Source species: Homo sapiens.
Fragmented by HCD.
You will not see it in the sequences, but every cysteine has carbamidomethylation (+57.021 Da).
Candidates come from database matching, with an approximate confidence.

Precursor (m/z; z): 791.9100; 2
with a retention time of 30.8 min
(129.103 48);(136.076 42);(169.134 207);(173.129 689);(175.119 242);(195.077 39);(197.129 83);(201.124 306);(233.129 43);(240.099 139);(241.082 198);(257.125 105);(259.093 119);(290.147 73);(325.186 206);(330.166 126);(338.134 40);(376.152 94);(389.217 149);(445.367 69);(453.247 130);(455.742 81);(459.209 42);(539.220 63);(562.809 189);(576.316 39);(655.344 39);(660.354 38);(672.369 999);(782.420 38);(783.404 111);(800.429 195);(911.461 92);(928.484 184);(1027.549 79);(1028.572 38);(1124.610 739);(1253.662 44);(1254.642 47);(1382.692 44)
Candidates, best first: {"TVEEPVQQPSVVDR": "very high, 99%"}
Modifications: none; Formula: C67H111N19O25; Calculated mass: 1581.7999 Da; Explained intensity: 87%; Bonds covered: 10 of 13
Matched peaks:
int PV-CO 169.13
a2 173.13
y1 175.12
int PV 197.13
b2 201.12
int EE-H2O 241.08
int QQ 257.13
int EE 259.09
y2 290.15
int PVQ 325.19
b3 330.17
y3 389.22
int PVQQ 453.25
y8-H2O 2+ 455.74
b4 459.21
y10 2+ 562.81
y6-NH3 655.34
y6 672.37
y7-H2O 782.42
prec-NH3 2+ 783.40
y7 800.43
y8 928.48
y9 1027.55
y10 1124.61
y11 1253.66
y12 1382.69